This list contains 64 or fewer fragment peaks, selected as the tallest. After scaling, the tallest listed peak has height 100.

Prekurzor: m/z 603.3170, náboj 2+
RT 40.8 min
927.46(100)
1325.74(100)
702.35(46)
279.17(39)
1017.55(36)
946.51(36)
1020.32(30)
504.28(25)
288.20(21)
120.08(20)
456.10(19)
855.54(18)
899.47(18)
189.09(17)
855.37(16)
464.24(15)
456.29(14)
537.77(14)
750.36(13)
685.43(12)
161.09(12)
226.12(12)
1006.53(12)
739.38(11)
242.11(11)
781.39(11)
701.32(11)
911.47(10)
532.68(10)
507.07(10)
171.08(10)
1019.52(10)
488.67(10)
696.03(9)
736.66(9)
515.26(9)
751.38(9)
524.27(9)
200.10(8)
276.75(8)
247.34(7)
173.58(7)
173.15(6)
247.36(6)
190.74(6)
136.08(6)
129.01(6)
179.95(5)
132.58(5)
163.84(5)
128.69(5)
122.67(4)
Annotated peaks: 927.46 is b9, 702.35 is b7, 279.17 is y2, 1017.55 is y9, 946.51 is y8, 120.08 is imm F, 899.47 is a9, 189.09 is b2, 464.24 is b9 2+, 537.77 is b10 2+, 161.09 is a2, 226.12 is internal QP, 242.11 is b3-H2O, 781.39 is b8-H2O, 171.08 is b2-H2O
First choice: TSAGTRQPQFI (confidence 99%)
Mods: none
Chemical formula: C52H84N16O17
Calculated mass: 1204.6200 Da
Precursor error: -0.5 ppm
Matched intensity: 45%
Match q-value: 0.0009
Source protein: Vitronectin (VTN, P04004)
Location: 325-335
Cleavage: one end was not made by the enzyme

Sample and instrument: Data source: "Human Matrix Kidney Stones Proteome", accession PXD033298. Organism(s): Homo sapiens. Proteomic characterisation of human kidney matrix stones to describe their protein composition. Three stones from patients with nephrolithiasis were each analysed in up to three technical replicate LC-MS/MS runs, without a comparison group. Recorded for this sample: material: kidney matrix stone; clinical group: nephrolithiasis; extract: guanidine HCl/EDTA protein extract, tryptic digest. Digestion enzyme: trypsin. Spectrometer: Orbitrap Fusion.